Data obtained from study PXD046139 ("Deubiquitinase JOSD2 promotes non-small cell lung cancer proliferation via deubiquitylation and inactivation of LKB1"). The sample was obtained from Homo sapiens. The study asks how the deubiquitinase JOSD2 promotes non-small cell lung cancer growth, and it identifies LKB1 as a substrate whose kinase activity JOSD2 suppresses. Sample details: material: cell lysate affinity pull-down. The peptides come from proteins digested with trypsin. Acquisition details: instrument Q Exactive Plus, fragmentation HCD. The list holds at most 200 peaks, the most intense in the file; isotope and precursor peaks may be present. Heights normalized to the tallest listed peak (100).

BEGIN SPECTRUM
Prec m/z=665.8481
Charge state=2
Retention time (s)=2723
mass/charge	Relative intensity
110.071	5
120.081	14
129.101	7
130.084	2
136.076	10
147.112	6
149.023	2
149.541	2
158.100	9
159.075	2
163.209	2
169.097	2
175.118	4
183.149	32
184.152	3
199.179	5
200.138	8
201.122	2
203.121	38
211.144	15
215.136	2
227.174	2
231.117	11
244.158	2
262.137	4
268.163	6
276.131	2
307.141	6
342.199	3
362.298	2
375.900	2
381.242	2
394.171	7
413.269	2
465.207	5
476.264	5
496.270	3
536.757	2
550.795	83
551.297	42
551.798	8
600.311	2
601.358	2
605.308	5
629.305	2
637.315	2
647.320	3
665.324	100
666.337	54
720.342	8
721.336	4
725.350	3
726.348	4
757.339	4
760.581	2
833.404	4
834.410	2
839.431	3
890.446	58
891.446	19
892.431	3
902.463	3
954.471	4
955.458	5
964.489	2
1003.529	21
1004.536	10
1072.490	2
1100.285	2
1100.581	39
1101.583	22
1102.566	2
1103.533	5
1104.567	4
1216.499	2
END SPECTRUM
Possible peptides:
- MVPLGIDETIDK (firm, 99%)
Chemical formula: C58H99N13O20S | Explained intensity: 57% | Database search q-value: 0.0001 | Source protein: Bromodomain-containing protein 1 (BRD1, O95696) | Residues whose order the peaks leave open: M1-V2, G5-I6, T9-I10
Peaks accounted for: y1-H2O = 129.101, y1-NH3 = 130.084, y1 = 147.112, int. PL-CO = 183.149, int. PL-CO 13C = 184.152, a2 = 203.121, int. PL = 211.144, b2 = 231.117, y2 = 262.137, int. PLG = 268.163, y4 = 476.264, y10²⁺ = 550.795, y10²⁺ 13C = 551.297, y10²⁺ 13C2 = 551.798, y5 = 605.308, y6 = 720.342, y8 = 890.446, y8 13C = 891.446, y9 = 1003.529, y9 13C = 1004.536, y10 = 1100.581, y10 13C = 1101.583